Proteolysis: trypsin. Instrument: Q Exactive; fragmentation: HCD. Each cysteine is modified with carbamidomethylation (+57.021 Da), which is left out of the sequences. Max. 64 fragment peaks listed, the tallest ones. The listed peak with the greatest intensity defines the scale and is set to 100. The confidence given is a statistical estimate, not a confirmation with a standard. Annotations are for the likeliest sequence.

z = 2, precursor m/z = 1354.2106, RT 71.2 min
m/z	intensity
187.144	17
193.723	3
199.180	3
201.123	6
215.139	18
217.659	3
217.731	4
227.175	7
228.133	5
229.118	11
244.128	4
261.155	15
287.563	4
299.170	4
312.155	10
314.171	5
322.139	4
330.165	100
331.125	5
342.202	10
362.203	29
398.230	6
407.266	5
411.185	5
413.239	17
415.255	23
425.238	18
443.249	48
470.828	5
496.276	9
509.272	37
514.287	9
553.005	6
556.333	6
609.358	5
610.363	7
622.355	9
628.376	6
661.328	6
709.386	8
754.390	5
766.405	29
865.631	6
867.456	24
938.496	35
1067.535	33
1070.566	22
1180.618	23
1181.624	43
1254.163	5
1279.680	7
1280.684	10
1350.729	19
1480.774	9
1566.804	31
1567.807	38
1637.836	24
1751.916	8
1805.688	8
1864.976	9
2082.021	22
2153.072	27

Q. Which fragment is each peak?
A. b3 330.165; b4 443.249; y15 M+1 1567.807; y4 509.272; y9 938.496; y10 1067.535; y15 1566.804; y7 766.405; y3 362.203; y16 1637.836; y8 867.456; y11 1180.618; a4 415.255; b10 1070.566; y13 1350.729; b2 215.139; b4-H2O 425.238; int(DLIA) 413.239; a2 187.144; y2 261.155; int(LD) 229.118; y12 M+1 1280.684; int(LDL) 342.202; b3-H2O 312.155; y18 1864.976; y5 622.355; b17-H2O 1751.916; y6 709.386; y12 1279.680; int(LI) 227.175; b5 556.333; int(SI) 201.123; b6-H2O 609.358; int(SEN) 331.125; int(NL) 228.133; int(LEA) 314.171; int(NLA) 299.170; y2-NH3 244.128; int(LI-CO) 199.180

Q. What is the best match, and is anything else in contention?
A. TLDLIASENLASEAVLEATGSIFTNK, almost certain

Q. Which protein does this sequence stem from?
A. Serine hydroxymethyltransferase (glyA, B5Y8G6, Coprothermobacter proteolyticus), residues 27 to 52.